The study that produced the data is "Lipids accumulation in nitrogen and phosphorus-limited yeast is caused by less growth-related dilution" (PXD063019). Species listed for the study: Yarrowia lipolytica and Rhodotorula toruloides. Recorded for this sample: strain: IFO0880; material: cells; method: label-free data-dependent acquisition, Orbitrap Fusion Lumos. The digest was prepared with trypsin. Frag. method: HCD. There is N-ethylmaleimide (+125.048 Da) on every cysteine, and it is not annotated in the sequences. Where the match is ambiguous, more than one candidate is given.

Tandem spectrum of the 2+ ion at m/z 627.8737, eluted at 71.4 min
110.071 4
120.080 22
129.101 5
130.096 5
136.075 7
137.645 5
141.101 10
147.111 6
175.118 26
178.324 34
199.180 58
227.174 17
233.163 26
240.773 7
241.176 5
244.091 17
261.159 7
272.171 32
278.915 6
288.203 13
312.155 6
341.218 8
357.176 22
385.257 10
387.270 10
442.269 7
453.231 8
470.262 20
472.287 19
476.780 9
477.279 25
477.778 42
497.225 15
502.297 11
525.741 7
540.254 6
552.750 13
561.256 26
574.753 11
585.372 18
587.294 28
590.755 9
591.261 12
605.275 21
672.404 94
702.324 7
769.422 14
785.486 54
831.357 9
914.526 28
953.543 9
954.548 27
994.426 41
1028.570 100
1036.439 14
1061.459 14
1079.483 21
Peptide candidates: {"LINEISLSIPR": 0.99}
Mods: none | Chemical formula: C56H99N15O17 | Precursor error: -1.2 ppm | Explained intensity: 48% | Precursor neutral mass: 1253.733 Da | Stretches of unproven order: none
Peak identities: [(175.118, "y1+"), (272.171, "y2+"), (385.257, "y3+"), (472.287, "y4+"), (585.372, "y5+"), (672.404, "y6+"), (785.486, "y7+"), (914.526, "y8+"), (1028.570, "y9+"), (227.174, "b2+"), (341.218, "b3+"), (470.262, "b4+"), (453.231, "b4-NH3+"), (199.180, "a2+"), (244.091, "int NE"), (357.176, "int INE")]